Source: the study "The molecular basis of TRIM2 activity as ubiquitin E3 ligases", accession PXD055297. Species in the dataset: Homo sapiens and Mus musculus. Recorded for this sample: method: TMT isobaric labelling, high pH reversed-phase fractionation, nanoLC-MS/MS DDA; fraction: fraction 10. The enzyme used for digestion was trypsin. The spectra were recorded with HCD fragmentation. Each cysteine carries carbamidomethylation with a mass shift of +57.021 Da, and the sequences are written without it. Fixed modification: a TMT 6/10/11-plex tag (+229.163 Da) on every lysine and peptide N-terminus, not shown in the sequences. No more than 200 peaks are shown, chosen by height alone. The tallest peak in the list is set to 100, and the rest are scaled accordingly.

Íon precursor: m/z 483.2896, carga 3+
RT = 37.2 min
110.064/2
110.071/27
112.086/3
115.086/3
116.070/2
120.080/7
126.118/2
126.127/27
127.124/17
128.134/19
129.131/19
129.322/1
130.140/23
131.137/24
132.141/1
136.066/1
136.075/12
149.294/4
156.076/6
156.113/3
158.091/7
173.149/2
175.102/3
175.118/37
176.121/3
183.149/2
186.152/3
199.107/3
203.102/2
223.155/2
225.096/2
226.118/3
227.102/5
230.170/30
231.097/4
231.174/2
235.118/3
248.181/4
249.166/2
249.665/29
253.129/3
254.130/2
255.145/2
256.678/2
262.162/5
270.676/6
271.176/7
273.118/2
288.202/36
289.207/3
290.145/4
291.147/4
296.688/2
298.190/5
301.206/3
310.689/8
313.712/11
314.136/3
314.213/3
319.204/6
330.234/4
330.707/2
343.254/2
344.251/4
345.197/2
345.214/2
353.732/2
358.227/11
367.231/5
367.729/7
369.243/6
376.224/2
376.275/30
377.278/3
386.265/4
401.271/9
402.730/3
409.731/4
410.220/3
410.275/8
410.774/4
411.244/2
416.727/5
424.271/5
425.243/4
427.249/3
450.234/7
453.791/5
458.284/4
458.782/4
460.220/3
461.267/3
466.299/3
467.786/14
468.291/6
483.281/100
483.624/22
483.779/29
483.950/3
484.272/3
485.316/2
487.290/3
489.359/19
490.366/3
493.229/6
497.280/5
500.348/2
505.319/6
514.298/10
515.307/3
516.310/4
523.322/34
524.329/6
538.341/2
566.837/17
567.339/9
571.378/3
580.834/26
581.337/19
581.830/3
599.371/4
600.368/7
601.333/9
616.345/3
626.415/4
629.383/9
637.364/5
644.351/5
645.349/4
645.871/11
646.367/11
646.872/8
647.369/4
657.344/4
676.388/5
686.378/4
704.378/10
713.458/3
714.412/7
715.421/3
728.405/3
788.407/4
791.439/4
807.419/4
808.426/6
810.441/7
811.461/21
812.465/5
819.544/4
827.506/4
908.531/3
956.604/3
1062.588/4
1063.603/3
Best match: RPGPPLSPEIR (almost certain, 99%)
Modifications: only the fixed ones; Calculated mass: 1446.8510 Da; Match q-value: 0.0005; Measured neutral mass: 1446.847 Da; Stretches of unproven order: P2-G3
Fragment assignments:
- y1, 175.118
- y2, 288.202
- b3-NH3, 523.322
- intact tag, 230.170
- reporter, 126.127
- b9^2, 580.834
- reporter, 131.137
- reporter, 130.140
- y7, 811.461
- b9^2 M+1, 581.337
- reporter, 129.131
- reporter, 128.134
- reporter, 127.124
- b7^2, 467.786
- y4, 514.298
- y5, 601.333
- b4-NH3^2, 310.689
- y1-NH3, 158.091
- y2-NH3, 271.176
- b5^2, 367.729
- y6, 714.412
- b4^2, 319.204
- b3-NH3 M+1, 524.329
- b3^2, 270.676
- b7^2 M+1, 468.291
- b6^2, 424.271
- b3-NH3^2, 262.162
- y7 M+1, 812.465
- b7-H2O^2, 458.782
- b8^2, 516.310
- y10, 1062.588
- b1, 386.265
- y4 M+1, 515.307
- y1 M+1, 176.121
- y6 M+1, 715.421
- internal SPE, 314.136
- y2 M+1, 289.207
- imm. R-NH3, 112.086
- b2-NH3, 466.299
- intact tag M+1, 231.174
- reporter, 126.118
- reporter M+1, 132.141